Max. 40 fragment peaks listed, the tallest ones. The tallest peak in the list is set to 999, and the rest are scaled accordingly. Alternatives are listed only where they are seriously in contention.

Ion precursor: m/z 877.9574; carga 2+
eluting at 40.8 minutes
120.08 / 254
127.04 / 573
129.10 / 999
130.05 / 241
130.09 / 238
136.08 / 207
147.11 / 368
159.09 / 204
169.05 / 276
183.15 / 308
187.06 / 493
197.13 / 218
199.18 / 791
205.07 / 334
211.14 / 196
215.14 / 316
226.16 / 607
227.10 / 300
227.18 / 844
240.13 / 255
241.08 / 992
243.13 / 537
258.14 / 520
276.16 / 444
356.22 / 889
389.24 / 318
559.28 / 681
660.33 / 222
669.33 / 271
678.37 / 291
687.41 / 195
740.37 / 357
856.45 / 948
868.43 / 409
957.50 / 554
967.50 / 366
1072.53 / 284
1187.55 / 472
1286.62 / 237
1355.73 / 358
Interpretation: LLELVDDTPVTPGETR 90%
PTMs: none | Monoisotopic mass: 1753.9098 Da | Intensity explained: 34% | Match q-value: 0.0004 | Observed mass: 1753.900 Da | Residues whose order the peaks leave open: P9-V10, P12-R16
Assigned peaks:
mz,ion
199.18,a2
227.18,b2
356.22,b3
559.28,y5
660.33,y6
856.45,y8
957.50,y9
1072.53,y10
1187.55,y11
1286.62,y12

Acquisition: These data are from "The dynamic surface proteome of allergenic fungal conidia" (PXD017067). Conditions of this sample: organism: Alternaria alternata; material: resting conidia. The digestion used trypsin. The data come from Q Exactive.